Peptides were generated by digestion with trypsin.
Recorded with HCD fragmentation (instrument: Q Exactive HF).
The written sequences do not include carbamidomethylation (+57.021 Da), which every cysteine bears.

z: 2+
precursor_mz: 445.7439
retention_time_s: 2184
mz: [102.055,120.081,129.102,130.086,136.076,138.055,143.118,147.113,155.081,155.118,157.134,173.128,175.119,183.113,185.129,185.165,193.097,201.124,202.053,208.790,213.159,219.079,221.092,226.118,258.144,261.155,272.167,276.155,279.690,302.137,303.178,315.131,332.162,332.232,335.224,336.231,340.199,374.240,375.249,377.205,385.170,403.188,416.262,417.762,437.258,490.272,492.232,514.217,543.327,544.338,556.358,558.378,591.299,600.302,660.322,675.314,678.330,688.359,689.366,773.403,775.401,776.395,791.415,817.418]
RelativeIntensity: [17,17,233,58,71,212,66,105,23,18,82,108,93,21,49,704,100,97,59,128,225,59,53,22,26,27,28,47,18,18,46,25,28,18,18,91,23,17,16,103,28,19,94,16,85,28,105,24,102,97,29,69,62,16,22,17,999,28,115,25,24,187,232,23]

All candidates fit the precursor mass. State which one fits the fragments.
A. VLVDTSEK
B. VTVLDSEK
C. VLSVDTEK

The peptide is VLSVDTEK (C). Matches (b and y ions) = 5 for A, 5 for B and 8 for C.

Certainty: very strong
Interpreted peaks: {"y1": 147.113, "y2": 276.155, "y3": 377.205, "y4": 492.232, "y5": 591.299, "y6": 678.330, "y7": 791.415, "b2": 213.159, "y1-H2O": 129.102, "y1-NH3": 130.086, "y2-H2O": 258.144, "y6-H2O": 660.322, "y7-H2O": 773.403, "a2": 185.165, "int. LS-CO": 173.128, "int. LS-H2O": 183.113, "int. LS": 201.124, "int. SVD": 302.137, "Imm-E": 102.055}